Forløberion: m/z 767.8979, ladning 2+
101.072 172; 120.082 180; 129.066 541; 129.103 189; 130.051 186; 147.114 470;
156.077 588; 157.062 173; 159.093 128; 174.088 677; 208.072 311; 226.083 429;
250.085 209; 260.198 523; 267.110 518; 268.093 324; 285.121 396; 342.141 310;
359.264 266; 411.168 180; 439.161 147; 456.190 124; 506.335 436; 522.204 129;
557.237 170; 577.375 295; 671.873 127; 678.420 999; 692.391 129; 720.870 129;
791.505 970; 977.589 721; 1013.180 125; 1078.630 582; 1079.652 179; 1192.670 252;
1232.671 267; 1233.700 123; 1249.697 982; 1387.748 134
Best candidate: (carb)-NQGNTWLTAFVLK
Match confidence: near certain
Alternatives: nothing close
Share of listed intensity explained: 54% | Bonds covered: 11 of 12 | Precursor neutral mass: 1533.781 Da | Stretches of unproven order: N1-Q2
Identified fragments: y1 147.114 | y2 260.198 | y3 359.264 | y4 506.335 | y5 577.375 | y6 678.420 | y7 791.505 | y8 977.589 | y9 1078.630 | y10 1192.670 | y11 1249.697 | y1-H2O 129.103 | y11-NH3 1232.671 | imm Q 101.072 | imm F 120.082 | imm W 159.093

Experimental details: The sample was sourced from Homo sapiens. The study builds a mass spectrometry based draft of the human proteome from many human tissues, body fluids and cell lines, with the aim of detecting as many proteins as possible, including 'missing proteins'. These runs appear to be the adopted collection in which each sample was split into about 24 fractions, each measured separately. Protein cleavage by trypsin. The method of fragmentation was HCD.